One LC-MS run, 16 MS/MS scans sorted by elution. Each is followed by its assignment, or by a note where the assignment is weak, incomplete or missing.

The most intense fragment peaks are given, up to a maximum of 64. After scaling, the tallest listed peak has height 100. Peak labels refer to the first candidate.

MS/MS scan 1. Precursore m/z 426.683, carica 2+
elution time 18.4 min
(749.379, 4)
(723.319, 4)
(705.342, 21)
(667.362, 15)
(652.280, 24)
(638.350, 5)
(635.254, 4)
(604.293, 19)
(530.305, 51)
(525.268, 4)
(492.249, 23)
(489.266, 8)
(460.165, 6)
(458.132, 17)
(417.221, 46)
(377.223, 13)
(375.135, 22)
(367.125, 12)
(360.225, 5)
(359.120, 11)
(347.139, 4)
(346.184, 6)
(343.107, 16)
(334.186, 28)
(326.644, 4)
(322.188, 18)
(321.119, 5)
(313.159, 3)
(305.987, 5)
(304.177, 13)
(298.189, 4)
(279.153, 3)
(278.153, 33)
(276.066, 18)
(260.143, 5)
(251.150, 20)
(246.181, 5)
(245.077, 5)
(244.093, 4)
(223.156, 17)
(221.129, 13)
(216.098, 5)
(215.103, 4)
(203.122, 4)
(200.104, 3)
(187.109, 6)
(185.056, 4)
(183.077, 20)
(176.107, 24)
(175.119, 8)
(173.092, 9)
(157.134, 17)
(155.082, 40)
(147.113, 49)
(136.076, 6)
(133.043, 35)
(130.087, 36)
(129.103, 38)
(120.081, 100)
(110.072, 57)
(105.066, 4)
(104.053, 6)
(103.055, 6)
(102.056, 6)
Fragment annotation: 147.11 (y1); 129.10 (y1-H2O); 130.09 (y1-NH3); 133.04 (imm. C(cam)); 278.15 (y2); 652.28 (y5); 492.25 (y4); 375.14 (internal C[+57.0215]DV); 183.08 (b2-H2O); 458.13 (b4-H2O); 343.11 (b3-H2O); 377.22 (y3); 173.09 (a2); 102.06 (a1); 104.05 (imm. M); 260.14 (y2-H2O); 635.25 (y5-NH3); 326.64 (y5 2+); 723.32 (y6)
ID: EAC[+57.0215]DVMK, 99%

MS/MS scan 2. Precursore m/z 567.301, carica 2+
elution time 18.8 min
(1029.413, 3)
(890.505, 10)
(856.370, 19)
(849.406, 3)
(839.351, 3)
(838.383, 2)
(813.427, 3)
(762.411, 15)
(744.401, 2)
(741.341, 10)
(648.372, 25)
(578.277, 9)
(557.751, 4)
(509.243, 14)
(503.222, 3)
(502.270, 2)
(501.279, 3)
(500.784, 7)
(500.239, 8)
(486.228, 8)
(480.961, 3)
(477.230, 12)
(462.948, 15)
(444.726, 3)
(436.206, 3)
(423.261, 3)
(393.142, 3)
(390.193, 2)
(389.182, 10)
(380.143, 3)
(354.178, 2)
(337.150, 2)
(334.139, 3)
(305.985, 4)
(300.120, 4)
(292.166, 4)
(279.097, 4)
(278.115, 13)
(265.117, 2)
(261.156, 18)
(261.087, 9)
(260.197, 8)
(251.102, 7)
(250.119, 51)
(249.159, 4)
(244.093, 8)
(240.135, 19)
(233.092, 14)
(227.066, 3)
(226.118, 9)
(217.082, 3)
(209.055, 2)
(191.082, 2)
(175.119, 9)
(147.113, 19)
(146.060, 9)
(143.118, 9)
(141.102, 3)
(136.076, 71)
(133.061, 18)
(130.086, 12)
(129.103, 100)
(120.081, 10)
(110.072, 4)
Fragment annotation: 129.10 (y1-H2O); 136.08 (imm. Y); 648.37 (y5); 147.11 (y1); 762.41 (y6); 130.09 (y1-NH3); 890.51 (y7); 389.18 (internal PQY); 260.20 (y2); 244.09 (b2); 486.23 (b4); 501.28 (y8-NH3 2+); 423.26 (y3); 227.07 (b2-NH3); 503.22 (internal NPQY); 354.18 (b3-H2O)
ID: DQKNPQYIK, 95%

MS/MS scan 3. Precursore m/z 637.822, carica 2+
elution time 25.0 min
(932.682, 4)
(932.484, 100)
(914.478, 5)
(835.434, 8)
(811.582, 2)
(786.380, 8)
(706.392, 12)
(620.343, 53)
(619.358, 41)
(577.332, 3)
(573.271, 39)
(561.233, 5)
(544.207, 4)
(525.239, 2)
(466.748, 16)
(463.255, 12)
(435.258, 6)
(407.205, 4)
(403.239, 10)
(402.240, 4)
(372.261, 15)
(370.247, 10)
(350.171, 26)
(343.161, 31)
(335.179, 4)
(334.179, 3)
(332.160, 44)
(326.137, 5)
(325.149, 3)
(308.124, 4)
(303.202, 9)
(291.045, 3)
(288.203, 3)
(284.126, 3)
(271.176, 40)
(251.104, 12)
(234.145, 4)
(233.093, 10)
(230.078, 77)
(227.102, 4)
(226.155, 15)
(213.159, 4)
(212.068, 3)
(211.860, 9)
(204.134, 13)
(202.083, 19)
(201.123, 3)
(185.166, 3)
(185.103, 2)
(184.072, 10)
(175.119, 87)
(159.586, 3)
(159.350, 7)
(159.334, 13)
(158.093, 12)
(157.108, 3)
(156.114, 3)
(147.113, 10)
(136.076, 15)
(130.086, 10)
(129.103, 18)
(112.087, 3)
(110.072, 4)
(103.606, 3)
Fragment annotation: 932.48 (y8); 230.08 (b2); 343.16 (b3); 202.08 (a2); 129.10 (y1-H2O); 466.75 (y8 2+); 136.08 (imm. Y); 372.26 (y3); 706.39 (y6); 130.09 (y1-NH3); 147.11 (y1); 835.43 (y7); 914.48 (y8-H2O); 561.23 (internal PEGYN); 326.14 (b3-NH3); 325.15 (b3-H2O); 284.13 (internal PEG); 212.07 (b2-H2O)
ID: NDIPEGYNPKK, 95%

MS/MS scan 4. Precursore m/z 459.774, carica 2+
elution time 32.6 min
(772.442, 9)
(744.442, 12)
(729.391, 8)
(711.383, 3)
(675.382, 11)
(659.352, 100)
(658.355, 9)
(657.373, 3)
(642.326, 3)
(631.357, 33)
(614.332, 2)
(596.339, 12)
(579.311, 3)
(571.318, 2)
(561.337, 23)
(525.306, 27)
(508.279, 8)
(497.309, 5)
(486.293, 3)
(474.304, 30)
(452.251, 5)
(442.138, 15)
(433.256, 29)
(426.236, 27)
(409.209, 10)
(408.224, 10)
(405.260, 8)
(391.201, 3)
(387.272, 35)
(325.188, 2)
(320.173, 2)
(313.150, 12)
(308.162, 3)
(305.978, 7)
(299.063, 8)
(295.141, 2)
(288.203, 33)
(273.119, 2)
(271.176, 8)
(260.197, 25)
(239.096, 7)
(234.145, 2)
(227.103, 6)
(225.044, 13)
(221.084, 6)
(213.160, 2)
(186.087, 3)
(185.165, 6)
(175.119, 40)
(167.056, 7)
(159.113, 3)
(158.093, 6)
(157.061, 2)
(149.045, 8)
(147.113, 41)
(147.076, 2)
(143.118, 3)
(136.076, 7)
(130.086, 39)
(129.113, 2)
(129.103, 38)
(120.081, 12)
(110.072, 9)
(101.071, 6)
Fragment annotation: 659.35 (b5); 147.11 (y1); 130.09 (y1-NH3); 129.10 (y1-H2O); 631.36 (a5); 433.26 (b3); 260.20 (y2); 744.44 (a6); 772.44 (b6); 405.26 (a3); 136.08 (imm. Y); 642.33 (b5-NH3); 486.29 (y4); 320.17 (b2); 129.11 (a1)
ID: RYIPEIK, 25%

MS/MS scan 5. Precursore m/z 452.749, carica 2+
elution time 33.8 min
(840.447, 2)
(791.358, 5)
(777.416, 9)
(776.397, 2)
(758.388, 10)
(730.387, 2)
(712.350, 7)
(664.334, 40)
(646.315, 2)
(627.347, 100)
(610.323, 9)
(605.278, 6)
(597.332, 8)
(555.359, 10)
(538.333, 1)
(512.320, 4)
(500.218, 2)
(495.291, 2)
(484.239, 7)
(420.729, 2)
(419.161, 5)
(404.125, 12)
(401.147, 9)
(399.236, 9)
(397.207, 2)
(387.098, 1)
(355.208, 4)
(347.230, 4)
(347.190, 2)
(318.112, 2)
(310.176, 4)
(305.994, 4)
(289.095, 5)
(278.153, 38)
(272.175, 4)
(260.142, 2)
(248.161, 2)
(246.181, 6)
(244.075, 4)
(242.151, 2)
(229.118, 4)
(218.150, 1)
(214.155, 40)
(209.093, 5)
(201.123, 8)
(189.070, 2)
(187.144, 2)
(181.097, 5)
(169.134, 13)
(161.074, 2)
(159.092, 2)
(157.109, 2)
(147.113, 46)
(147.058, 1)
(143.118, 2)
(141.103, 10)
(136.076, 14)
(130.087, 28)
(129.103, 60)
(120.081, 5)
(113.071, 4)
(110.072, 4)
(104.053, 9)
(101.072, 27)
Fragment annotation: 627.35 (b5); 129.10 (y1-H2O); 147.11 (y1); 278.15 (y2); 130.09 (y1-NH3); 758.39 (b6); 399.24 (b3); 104.05 (imm. M); 610.32 (b5-NH3); 512.32 (b4); 260.14 (y2-H2O); 730.39 (y6-H2O); 495.29 (b4-NH3)
ID: RLELDMK, 65%

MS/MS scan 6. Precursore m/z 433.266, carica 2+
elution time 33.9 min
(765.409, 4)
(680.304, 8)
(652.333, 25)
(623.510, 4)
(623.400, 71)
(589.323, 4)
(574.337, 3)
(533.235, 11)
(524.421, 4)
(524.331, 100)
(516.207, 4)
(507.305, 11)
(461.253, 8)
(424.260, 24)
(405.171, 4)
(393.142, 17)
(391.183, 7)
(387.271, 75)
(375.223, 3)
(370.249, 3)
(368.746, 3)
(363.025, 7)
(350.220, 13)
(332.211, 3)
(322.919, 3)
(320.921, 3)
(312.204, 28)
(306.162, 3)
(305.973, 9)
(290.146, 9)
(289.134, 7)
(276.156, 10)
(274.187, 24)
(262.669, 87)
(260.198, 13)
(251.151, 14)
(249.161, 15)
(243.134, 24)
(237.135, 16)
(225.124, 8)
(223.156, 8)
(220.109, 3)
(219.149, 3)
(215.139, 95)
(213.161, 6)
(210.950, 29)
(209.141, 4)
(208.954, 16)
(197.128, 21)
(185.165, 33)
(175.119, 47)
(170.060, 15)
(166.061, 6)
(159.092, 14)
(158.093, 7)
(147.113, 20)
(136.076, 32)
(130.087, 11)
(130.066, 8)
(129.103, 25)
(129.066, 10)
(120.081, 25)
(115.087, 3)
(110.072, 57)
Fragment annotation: 524.33 (y4); 215.14 (a2); 262.67 (y4 2+); 387.27 (y3); 623.40 (y5); 110.07 (imm. H); 175.12 (y1); 185.17 (internal IV-CO); 312.20 (y5 2+); 424.26 (prec-H2O 2+); 243.13 (b2); 274.19 (y2); 237.14 (internal VH); 251.15 (internal HL); 350.22 (internal IVH); 507.31 (y4-NH3); 223.16 (internal HL-CO); 225.12 (b2-H2O); 461.25 (b4-H2O); 158.09 (y1-NH3); 213.16 (internal IV); 209.14 (internal VH-CO); 574.34 (b5-H2O); 370.25 (y3-NH3); 368.75 (y6 2+)
ID: EIVHLVR, 98%

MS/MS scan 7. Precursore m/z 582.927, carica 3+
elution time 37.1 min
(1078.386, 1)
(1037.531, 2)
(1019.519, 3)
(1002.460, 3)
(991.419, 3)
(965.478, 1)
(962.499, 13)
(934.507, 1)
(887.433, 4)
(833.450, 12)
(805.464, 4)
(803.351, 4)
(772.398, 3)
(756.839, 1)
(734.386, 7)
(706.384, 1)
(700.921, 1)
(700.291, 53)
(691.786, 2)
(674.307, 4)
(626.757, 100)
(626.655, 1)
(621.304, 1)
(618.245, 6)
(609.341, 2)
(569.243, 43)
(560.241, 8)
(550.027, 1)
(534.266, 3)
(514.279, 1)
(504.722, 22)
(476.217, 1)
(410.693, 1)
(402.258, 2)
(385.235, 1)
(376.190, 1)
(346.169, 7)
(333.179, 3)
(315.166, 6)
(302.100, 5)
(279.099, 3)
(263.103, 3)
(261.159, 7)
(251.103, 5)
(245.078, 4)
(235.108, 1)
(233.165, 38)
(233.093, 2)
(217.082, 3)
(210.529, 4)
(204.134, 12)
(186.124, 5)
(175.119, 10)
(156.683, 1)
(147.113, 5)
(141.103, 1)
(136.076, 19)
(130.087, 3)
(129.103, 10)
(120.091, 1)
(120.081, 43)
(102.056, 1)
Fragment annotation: nothing assigned
ID: unidentified

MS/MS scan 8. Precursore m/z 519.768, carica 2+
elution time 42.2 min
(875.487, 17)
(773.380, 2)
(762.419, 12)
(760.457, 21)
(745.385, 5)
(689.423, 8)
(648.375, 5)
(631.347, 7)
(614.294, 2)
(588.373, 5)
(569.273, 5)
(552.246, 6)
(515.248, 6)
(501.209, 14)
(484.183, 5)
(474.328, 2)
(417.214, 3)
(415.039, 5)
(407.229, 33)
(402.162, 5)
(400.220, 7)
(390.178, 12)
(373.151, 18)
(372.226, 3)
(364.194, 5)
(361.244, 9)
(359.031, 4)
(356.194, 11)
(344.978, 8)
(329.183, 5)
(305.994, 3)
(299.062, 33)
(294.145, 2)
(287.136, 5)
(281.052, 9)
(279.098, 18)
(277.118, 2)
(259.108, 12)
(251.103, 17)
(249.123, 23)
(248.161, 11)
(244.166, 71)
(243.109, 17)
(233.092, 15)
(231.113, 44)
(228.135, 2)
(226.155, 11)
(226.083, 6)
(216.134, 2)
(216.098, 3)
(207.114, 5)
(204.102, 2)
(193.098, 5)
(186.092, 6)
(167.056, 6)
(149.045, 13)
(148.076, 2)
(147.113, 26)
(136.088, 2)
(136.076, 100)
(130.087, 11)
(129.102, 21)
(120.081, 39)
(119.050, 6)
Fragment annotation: 136.08 (imm. Y); 244.17 (y2); 120.08 (imm. F); 407.23 (y3); 147.11 (y1); 249.12 (a2); 129.10 (y1-H2O); 373.15 (b3-H2O); 243.11 (internal NQ); 501.21 (b4-H2O); 259.11 (b2-H2O); 762.42 (y6); 390.18 (internal FNQ); 356.19 (internal NQI); 226.16 (y2-H2O); 130.09 (y1-NH3); 631.35 (y5-NH3); 648.38 (y5); 745.39 (y6-NH3); 277.12 (b2); 614.29 (b5-H2O)
ID: EFNQIYPK, 90%
Likely interfering peptide: YDATNIITK/2 at m/z 519.78, with 248.16 (y2); 279.10 (b2); 361.24 (y3); 474.33 (y4); 588.37 (y5); 689.42 (y6); 760.46 (y7); 875.49 (y8)

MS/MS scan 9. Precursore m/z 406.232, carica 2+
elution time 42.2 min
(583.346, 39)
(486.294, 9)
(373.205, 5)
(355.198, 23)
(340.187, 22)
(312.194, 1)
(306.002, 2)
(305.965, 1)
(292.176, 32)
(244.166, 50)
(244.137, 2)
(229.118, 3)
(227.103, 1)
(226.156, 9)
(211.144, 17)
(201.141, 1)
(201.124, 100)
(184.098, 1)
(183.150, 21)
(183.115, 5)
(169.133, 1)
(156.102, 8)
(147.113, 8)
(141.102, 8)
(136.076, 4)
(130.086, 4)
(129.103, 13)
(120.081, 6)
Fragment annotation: 201.12 (a2); 244.17 (y2); 583.35 (y5); 292.18 (y5 2+); 355.20 (y3-H2O); 340.19 (internal PIE); 183.15 (internal IP-CO); 211.14 (internal IP); 129.10 (y1-H2O); 486.29 (y4); 226.16 (y2-H2O); 147.11 (y1); 373.21 (y3); 130.09 (y1-NH3); 229.12 (b2); 227.10 (internal EP)
ID: DIPIEPK, 95%

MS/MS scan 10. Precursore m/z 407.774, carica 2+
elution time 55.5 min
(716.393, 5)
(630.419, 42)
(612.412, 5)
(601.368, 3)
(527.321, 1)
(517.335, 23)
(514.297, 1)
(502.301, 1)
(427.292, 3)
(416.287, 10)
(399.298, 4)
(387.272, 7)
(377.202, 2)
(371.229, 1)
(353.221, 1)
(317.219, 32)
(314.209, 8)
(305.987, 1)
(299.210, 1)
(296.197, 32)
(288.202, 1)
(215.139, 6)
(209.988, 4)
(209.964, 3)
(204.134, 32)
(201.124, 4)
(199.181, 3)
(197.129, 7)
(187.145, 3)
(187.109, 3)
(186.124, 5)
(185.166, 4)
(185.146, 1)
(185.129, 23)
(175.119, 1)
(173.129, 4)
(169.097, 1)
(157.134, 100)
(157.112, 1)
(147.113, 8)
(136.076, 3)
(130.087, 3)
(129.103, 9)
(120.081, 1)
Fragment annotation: 157.13 (a2); 630.42 (y6); 296.20 (internal LTV-H2O); 317.22 (y3); 204.13 (y2); 185.13 (b2); 517.34 (y5); 416.29 (y4); 129.10 (y1-H2O); 314.21 (internal LTV); 147.11 (y1); 197.13 (internal LT-H2O); 215.14 (internal LT); 186.12 (y2-H2O); 612.41 (y6-H2O); 201.12 (internal TV); 173.13 (internal TV-CO); 187.11 (y2-NH3); 187.15 (internal LT-CO); 130.09 (y1-NH3); 427.29 (internal ILTV); 371.23 (internal TVIG); 299.21 (y3-H2O)
ID: AILTVIGK, 98%
Likely interfering peptide: VDVDLRV/2 at m/z 408.24, with 387.27 (y3); 502.30 (y4); 601.37 (y5); 716.39 (y6)

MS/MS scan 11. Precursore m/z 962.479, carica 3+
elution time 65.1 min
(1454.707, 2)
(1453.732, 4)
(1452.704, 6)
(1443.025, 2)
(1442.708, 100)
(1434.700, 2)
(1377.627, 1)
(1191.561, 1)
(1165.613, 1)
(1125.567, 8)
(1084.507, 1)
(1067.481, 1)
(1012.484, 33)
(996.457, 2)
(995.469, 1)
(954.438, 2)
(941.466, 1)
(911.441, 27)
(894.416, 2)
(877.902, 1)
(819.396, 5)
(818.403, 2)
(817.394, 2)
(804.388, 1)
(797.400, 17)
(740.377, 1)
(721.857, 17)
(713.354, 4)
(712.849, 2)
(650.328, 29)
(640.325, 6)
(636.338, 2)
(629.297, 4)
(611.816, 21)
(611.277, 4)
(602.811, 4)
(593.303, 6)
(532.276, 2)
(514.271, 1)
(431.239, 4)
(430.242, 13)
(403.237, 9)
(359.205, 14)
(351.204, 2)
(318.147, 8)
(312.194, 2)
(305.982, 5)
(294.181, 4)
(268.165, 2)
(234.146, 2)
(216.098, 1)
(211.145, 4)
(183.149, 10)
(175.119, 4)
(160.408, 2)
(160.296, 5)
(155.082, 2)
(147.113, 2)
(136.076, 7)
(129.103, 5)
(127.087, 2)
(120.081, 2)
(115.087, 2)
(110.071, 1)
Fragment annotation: nothing assigned
ID: none found

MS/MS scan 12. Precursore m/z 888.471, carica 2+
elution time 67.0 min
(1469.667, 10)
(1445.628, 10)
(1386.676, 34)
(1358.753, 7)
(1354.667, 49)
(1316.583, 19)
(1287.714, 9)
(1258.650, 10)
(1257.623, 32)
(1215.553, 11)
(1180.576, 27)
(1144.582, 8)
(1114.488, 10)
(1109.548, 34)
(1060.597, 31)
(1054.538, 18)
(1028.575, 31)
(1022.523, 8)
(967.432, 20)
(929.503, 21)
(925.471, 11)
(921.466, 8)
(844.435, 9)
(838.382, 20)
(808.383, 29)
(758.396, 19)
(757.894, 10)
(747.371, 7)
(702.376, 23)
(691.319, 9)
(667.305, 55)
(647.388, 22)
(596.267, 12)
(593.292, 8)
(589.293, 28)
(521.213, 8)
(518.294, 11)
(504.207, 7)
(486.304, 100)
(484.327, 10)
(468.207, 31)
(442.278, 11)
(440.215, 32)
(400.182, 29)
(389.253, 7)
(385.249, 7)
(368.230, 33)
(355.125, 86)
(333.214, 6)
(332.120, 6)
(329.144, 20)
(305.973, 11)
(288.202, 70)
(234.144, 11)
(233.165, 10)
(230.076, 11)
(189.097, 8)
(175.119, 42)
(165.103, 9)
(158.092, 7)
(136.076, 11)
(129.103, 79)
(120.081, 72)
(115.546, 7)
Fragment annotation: nothing assigned
ID: no peptide assigned

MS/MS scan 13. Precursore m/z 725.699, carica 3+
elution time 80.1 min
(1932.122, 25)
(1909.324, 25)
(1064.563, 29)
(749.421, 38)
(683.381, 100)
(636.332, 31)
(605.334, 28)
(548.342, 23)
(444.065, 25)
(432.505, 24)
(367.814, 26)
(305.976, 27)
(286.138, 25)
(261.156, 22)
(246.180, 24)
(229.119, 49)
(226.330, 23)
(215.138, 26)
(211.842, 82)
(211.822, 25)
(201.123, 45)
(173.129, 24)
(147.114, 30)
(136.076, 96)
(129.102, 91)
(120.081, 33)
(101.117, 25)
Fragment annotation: nothing assigned
ID: unknown

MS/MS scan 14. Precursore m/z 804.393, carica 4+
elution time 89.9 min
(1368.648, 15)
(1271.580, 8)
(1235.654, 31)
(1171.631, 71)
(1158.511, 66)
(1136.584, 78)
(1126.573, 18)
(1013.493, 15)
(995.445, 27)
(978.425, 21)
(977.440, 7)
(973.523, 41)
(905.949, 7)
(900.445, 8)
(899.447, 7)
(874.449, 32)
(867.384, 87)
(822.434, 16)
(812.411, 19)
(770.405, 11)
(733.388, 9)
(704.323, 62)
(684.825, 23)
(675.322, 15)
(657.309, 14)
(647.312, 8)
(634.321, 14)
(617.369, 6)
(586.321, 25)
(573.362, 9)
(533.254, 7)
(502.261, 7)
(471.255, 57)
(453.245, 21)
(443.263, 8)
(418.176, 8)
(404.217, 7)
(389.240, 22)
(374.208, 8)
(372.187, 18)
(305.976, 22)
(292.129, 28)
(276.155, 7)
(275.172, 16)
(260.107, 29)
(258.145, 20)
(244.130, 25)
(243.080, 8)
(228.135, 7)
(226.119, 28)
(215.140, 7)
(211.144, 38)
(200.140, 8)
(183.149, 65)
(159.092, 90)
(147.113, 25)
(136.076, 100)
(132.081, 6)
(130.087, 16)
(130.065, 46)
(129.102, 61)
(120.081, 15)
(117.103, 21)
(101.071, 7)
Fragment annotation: nothing assigned
ID: none found

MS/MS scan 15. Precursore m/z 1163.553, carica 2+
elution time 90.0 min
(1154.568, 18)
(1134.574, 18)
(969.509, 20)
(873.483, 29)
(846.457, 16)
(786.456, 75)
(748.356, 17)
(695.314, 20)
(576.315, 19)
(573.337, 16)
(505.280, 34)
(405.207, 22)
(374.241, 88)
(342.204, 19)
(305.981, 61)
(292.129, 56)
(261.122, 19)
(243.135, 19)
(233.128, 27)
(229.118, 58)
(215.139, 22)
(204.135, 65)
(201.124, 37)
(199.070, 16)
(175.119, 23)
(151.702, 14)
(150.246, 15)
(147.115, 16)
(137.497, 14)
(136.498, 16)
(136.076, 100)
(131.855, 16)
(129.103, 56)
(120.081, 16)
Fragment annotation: nothing assigned
ID: not identified

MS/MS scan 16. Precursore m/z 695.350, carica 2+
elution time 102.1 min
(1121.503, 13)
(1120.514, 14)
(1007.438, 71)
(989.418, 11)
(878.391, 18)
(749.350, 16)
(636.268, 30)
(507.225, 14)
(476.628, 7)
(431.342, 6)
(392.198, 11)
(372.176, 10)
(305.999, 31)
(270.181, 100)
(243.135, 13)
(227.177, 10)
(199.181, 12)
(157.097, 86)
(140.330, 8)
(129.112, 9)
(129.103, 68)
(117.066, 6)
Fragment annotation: nothing assigned
ID: not identified

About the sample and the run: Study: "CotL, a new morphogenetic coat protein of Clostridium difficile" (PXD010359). Organism(s): Clostridioides difficile 630. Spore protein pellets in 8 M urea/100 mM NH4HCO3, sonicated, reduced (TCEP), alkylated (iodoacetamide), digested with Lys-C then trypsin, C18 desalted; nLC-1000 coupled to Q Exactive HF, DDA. The sample: strain: 630; material: spores; extract: total spore proteins, urea 8 M. The protease here was trypsin. Acquisition: HCD on Q Exactive HF.